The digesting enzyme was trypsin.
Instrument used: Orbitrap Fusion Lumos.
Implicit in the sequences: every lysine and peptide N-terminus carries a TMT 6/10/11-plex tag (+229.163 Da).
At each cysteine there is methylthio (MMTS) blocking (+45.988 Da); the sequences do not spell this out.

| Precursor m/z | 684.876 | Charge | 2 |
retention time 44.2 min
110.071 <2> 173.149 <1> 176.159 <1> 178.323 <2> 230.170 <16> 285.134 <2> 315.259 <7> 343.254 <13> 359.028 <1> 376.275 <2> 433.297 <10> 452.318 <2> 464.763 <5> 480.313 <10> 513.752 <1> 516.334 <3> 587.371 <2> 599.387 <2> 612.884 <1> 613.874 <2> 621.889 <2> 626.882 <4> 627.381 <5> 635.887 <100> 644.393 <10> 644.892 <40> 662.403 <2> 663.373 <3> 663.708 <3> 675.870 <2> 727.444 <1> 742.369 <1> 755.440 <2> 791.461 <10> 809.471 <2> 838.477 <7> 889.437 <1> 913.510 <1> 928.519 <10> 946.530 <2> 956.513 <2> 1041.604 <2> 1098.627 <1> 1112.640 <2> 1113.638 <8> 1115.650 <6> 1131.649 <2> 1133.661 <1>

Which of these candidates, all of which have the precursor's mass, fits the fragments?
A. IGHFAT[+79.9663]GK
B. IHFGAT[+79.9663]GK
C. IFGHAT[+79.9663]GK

B, i.e. IHFGAT[+79.9663]GK. The matched b and y ions number 5 for A, 9 for B and 5 for C.

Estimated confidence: 0.99
Peaks accounted for:
parent-H3PO4²⁺: 635.89
whole tag: 230.17
b1: 343.25
y7-H3PO4: 928.52
y2: 433.30
y6-H3PO4: 791.46
b2: 480.31
y5-H3PO4: 644.39
a1: 315.26
b6-H3PO4: 838.48
b3: 627.38
y7-H3PO4²⁺: 464.76
y3-H3PO4: 516.33
b5: 755.44
y4-H3PO4: 587.37
a2: 452.32
y1: 376.28
int HF: 285.13
parent-H2O²⁺: 675.87
a3: 599.39
Imm-H: 110.07
y7²⁺: 513.75
y6: 889.44
a5: 727.44
y5: 742.37